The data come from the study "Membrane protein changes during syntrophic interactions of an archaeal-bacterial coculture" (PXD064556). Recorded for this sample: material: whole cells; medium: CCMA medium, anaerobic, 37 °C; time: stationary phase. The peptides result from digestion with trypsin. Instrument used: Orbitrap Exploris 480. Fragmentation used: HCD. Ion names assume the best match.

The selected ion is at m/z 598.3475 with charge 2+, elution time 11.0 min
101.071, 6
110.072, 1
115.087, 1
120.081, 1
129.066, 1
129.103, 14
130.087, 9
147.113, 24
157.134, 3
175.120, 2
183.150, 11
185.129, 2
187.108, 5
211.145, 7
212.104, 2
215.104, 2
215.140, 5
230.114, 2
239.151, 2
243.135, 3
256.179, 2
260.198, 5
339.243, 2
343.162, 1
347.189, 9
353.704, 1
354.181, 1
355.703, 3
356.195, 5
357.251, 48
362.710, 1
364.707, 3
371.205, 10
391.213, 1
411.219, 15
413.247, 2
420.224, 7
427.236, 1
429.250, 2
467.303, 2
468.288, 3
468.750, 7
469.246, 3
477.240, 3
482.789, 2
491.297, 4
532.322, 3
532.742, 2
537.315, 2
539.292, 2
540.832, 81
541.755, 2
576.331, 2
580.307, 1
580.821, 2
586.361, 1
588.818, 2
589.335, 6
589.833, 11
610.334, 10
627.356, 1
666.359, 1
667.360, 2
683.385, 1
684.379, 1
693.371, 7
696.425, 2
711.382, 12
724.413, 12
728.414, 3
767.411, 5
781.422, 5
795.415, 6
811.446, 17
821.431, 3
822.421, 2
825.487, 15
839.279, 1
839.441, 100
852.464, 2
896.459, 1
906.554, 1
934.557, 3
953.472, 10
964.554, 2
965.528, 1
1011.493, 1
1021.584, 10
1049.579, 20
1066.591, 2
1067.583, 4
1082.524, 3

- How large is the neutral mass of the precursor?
  1194.680 Da, calculated as (m/z − 1.00728) × 2.

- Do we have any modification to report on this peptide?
  No modification to report.

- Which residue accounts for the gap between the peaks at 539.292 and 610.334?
  It works out to 71.042, which fits alanine (A) (residue mass 71.037).

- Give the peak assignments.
  101.071  immonium Q
129.103  y1-18
130.087  y1-17
147.113  y1
183.150  int. PL-28
187.108  a2
211.145  int. PL
212.104  int. TQ-18
215.104  b2
230.114  int. TQ
256.179  int. VR
260.198  y2
339.243  y3-18
347.189  b7-18^2
354.181  b3-17
356.195  b7^2
357.251  y3
371.205  b3
411.219  b8-18^2
413.247  y8^2
420.224  b8^2
467.303  y4-18
468.288  y4-17
468.750  b9^2
469.246  int. PAATQ
482.789  y9-17^2
491.297  y9^2
532.322  y10-17^2
539.292  b5
540.832  y10^2
586.361  y5
589.335  prec-18^2
589.833  prec-17^2
610.334  b6
683.385  a7
693.371  b7-18
711.382  b7
811.446  a8
821.431  b8-18
822.421  b8-17
825.487  y8
839.441  b8
964.554  y9-17
1021.584  a10
1049.579  b10

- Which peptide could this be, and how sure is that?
  DVRPAATQPLK
Confidence in the match: very strong, 99%

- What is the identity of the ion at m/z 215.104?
  The peak at m/z 215.104 comes from b2, that is, the first 2 residues (DV), charge 1+.

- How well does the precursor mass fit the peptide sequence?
  The deviation from the calculated m/z of 598.3433 is +7.0 ppm.

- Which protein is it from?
  Translation initiation factor IF-2 (infB, Q72ER1, Nitratidesulfovibrio vulgaris), residues 483 to 493.

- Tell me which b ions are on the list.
  b2, b3, b5, b6, b7, b8, b9 and b10.